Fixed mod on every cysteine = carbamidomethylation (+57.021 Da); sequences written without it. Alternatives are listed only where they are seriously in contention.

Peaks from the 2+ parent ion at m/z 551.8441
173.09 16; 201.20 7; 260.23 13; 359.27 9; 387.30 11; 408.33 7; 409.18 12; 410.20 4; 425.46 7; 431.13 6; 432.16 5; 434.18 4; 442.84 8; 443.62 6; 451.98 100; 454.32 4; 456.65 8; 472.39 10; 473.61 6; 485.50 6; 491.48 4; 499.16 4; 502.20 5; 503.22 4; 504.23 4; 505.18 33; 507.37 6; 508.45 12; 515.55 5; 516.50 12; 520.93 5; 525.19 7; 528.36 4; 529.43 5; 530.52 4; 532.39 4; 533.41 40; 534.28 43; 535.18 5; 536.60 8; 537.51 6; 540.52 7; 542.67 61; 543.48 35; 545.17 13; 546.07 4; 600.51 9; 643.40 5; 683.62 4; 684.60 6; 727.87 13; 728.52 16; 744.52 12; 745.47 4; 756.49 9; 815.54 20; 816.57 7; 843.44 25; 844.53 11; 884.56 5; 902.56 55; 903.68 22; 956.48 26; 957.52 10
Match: SLSSQKLVLK, 99%
Modifications: none
Explained intensity: 55%
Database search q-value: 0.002
Protein: Basic membrane protein (BB_0108, O51135)
Taxon: Borreliella burgdorferi
Stretches of unproven order: none
Ions assigned:
359.27  y3
472.39  y4
600.51  y5
728.52  y6
815.54  y7
408.33  y7²⁺
902.56  y8
451.98  y8²⁺
508.45  y9²⁺
201.20  b2
503.22  b5
744.52  b7
843.44  b8
956.48  b9
454.32  y4-H2O
884.56  y8-H2O
173.09  a2
260.23  y2 or a3
542.67  precursor-H2O²⁺
745.47  b7 isotope
816.57  y7 isotope
844.53  b8 isotope
903.68  y8 isotope
957.52  b9 isotope

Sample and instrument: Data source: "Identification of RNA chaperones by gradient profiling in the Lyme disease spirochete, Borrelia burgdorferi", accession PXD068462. The material is from Borreliella burgdorferi. Conditions of this sample: run type: fraction series; strain: B31-5A4; material: cell lysate; medium: BSK-II medium; extract: glycerol gradient 10-40% fraction; fraction: fraction 2. Peptides were generated by digestion with trypsin. Fragment spectra were generated by CID and measured on LTQ Orbitrap Velos. Low-resolution MS/MS; allow 0.5 m/z on fragment masses.